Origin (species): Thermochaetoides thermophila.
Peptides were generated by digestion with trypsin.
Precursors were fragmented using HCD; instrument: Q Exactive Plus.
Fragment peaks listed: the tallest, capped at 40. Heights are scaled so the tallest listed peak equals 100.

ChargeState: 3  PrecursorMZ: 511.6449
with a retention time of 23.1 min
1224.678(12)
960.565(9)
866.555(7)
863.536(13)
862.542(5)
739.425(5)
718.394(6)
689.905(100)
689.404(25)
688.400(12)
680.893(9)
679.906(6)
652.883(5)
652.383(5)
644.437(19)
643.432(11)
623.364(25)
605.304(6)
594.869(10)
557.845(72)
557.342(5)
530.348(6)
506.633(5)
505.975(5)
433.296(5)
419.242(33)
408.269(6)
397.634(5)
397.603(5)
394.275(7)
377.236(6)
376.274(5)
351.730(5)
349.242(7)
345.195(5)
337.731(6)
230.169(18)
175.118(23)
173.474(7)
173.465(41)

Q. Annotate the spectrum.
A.
m/z 175.118: y1+ +R
m/z 419.242: y3+ +MI
m/z 605.304: y5+ +AD
m/z 718.394: y6+ +I
m/z 594.869: y8++ +K(tmt)I
m/z 345.195: b1+ +(tmt)-D
m/z 351.730: b2++ +K(tmt)
m/z 408.269: b3++ +I
m/z 557.845: b6++ +IAD
m/z 623.364: b7++ +M
m/z 679.906: b8++ +I
m/z 230.169: cleaved tag

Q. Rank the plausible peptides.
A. (tmt)-DK(tmt)IIADMIR - confident, 99%

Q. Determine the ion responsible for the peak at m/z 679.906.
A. m/z 679.906 is b8++: the first 8 residues (DKIIADMI), charge 2+.

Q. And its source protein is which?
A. Uncharacterized protein (CTHT_0035080, G0S6P1, Chaetomium thermophilum), residues 88 to 96.

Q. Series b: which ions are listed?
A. b1, b2, b3, b6, b7 and b8.